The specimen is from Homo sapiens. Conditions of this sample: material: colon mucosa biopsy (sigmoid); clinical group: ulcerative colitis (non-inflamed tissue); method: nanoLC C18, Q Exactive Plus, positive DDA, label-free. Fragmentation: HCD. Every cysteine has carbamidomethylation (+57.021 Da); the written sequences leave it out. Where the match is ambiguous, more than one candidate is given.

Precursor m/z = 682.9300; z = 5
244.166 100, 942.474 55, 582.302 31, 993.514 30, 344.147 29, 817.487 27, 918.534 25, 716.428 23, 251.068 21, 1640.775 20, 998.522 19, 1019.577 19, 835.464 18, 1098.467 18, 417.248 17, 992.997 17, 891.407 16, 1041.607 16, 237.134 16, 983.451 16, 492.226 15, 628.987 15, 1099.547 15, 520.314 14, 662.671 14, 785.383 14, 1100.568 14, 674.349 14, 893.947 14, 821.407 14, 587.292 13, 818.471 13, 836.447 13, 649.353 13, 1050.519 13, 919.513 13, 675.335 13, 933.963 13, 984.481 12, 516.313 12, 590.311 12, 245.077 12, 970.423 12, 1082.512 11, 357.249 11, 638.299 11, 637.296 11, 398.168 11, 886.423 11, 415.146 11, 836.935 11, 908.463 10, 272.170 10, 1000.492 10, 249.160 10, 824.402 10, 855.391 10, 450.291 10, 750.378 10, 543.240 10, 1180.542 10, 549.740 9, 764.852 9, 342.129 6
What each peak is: 244.17 = y2 +PK | 357.25 = y3 +L | 520.31 = y4 +Y | 649.35 = y5 +E | 835.46 = y7 +SV | 998.52 = y8 +Y | 893.95 = y15 2+ | 942.47 = y16 2+ +P | 993.00 = y17 2+ +T | 344.15 = b3 +VED | 933.96 = y16-NH3 2+ | 984.48 = y17-NH3 2+ | 342.13 = internal EDP | 415.15 = internal PDSD | 543.24 = internal PDSDK
Proposed peptides:
- VEDPEGN(+0.98)KEEAQVTPDSDKNKTYSVEYLPK: 45%
- VEDPEGNKEEAQ(+0.98)VTPDSDKNKTYSVEYLPK: 30%
- VEDPEGNKEEAQVTPDSDKNKTYSVEYLPK selected as M+1: 15%
Source protein: Filamin-B (FLNB, O75369); Protein positions: 293-322; Observed mass: 3409.614 Da